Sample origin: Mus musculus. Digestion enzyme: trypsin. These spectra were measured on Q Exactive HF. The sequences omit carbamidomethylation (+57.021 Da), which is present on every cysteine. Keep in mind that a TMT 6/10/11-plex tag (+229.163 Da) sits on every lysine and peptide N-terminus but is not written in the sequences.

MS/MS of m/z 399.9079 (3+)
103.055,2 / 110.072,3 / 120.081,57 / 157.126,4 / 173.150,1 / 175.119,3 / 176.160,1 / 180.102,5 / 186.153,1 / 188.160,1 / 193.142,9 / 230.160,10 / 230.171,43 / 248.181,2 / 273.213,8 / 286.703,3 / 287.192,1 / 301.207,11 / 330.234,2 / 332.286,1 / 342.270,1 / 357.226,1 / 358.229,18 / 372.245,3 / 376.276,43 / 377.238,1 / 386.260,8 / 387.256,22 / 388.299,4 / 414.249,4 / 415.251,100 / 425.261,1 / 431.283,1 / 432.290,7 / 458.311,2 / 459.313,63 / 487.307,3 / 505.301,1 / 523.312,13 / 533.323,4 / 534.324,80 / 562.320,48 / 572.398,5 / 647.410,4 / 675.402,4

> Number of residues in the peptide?
7 residues.

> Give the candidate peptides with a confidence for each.
1. AGGFLM(ox)K | near certain

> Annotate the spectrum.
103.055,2 [?] / 110.072,3 [?] / 120.081,57 [immonium F] / 157.126,4 [?] / 173.150,1 [?] / 175.119,3 [?] / 176.160,1 [?] / 180.102,5 [?] / 186.153,1 [?] / 188.160,1 [?] / 193.142,9 [?] / 230.160,10 [?] / 230.171,43 [tag ion] / 248.181,2 [?] / 273.213,8 [a1] / 286.703,3 [?] / 287.192,1 [?] / 301.207,11 [b1] / 330.234,2 [a2] / 332.286,1 [?] / 342.270,1 [?] / 357.226,1 [?] / 358.229,18 [b2] / 372.245,3 [?] / 376.276,43 [y1] / 377.238,1 [?] / 386.260,8 [?] / 387.256,22 [a3] / 388.299,4 [?] / 414.249,4 [?] / 415.251,100 [b3] / 425.261,1 [?] / 431.283,1 [?] / 432.290,7 [?] / 458.311,2 [?] / 459.313,63 [y2-CH4SO] / 487.307,3 [?] / 505.301,1 [y2-H2O] / 523.312,13 [y2] / 533.323,4 [?] / 534.324,80 [a4] / 562.320,48 [b4] / 572.398,5 [y3-CH4SO] / 647.410,4 [a5] / 675.402,4 [b5]

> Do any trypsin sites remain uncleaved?
Missed cleavages: none.